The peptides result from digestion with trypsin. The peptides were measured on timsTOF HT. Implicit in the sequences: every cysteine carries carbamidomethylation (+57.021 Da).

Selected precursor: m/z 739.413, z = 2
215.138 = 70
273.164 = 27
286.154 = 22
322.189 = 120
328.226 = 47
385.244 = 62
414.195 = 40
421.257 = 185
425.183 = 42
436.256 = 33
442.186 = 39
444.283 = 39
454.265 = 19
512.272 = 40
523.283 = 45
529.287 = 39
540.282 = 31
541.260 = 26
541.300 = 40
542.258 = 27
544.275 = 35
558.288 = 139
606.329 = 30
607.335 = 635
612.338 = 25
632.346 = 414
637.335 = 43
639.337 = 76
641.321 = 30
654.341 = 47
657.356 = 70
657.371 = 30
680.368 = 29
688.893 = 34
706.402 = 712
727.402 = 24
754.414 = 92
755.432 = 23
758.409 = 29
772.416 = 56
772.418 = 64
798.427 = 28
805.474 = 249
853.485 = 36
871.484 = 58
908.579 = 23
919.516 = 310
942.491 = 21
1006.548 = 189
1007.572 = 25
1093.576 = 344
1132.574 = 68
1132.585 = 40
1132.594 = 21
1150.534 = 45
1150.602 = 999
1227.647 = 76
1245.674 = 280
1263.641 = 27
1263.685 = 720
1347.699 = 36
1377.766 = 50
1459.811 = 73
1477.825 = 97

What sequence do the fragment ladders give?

Precursor m/z = 739.413, charge = 2+, neutral mass = 1476.811 Da.

Start at 19.018 (water plus a proton) and follow the y series from the C-terminus:
y2 322.189: +303.171 = possibly F + R (order not shown)
y3 421.257: +99.068 = V
y4 607.335: +186.078 = W
y5 706.402: +99.067 = V
y6 805.474: +99.072 = V
y7 919.516: +114.042 = N
y8 1006.548: +87.032 = S
y9 1093.576: +87.028 = S
y10 1150.602: +57.026 = G
y11 1263.685: +113.083 = L/I
How far from the last y ion to MH+? 214.13 = possibly L/I + T (order not shown)

b ladder from the N-terminus, baseline proton = 1.007:
b2 215.138: +214.131 = possibly L/I + T (order not shown)
b3 328.226: +113.088 = L/I
b4 385.244: +57.018 = G
b 772.418: +387.174 = a stretch of undetermined residues
b 871.484: +99.066 = V

Result: [214.131 Da]LGSSNVVWV[303.171 Da], incomplete where a mass is shown. Mass does not tell L from I, so L stands for either.

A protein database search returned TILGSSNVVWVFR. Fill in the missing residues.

214.131 Da is TI, whose residues add up to 214.132.
303.171 Da is FR, whose residues add up to 303.170.
The whole peptide comes to 1476.809 Da, against 1476.811 measured.

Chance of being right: 99%
Ions assigned: 322.189 (y(2)), 421.257 (y(3)), 607.335 (y(4)), 706.402 (y(5)), 805.474 (y(6)), 919.516 (y(7)), 1006.548 (y(8)), 1093.576 (y(9)), 1150.602 (y(10)), 1263.685 (y(11)), 632.346 (y(11)++), 688.893 (y(12)++), 215.138 (b(2)), 328.226 (b(3)), 385.244 (b(4)), 772.418 (b(8)), 871.484 (b(9)), 1132.594 (y(10)-H2O), 1245.674 (y(11)-H2O), 680.368 (y(12)-NH3++), 454.265 (b(5)-H2O), 541.300 (b(6)-H2O), 754.414 (b(8)-H2O), 853.485 (b(9)-H2O), 1477.825 (prec), 286.154 (internal-VW)